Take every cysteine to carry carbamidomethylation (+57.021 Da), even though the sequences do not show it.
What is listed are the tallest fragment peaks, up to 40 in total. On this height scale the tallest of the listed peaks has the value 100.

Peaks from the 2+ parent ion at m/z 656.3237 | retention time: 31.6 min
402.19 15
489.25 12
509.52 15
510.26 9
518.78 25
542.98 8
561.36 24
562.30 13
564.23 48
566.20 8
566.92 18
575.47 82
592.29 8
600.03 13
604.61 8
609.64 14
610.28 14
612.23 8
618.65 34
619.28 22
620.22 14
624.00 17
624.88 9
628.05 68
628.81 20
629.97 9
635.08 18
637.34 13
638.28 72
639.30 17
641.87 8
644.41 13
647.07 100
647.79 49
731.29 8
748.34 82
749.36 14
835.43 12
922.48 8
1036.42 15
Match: CGKAFAISSNLSG
Posterior probability: 0.99
Modified residues: only the fixed ones
Molecular formula: C55H90N16O19S
Monoisotopic mass: 1310.6289 Da
Precursor error: +3.0 ppm
Explained intensity: 38%
Observed mass: 1310.633 Da
Termini: one end was not made by the enzyme
Marked peaks:
m/z 748.34: y8
m/z 835.43: b8
m/z 922.48: b9
m/z 1036.42: b10
m/z 575.47: b11++
m/z 564.23: y6 or b5
m/z 731.29: b7-NH3 or y8-NH3
m/z 647.07: precursor-H2O++
m/z 749.36: y8 13C

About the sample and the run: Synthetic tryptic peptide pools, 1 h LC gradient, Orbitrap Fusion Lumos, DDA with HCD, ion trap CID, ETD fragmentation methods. The fragmentation method was CID. Fragment masses are of low resolution, good to about 0.5 m/z. Origin: chemical peptide synthesis.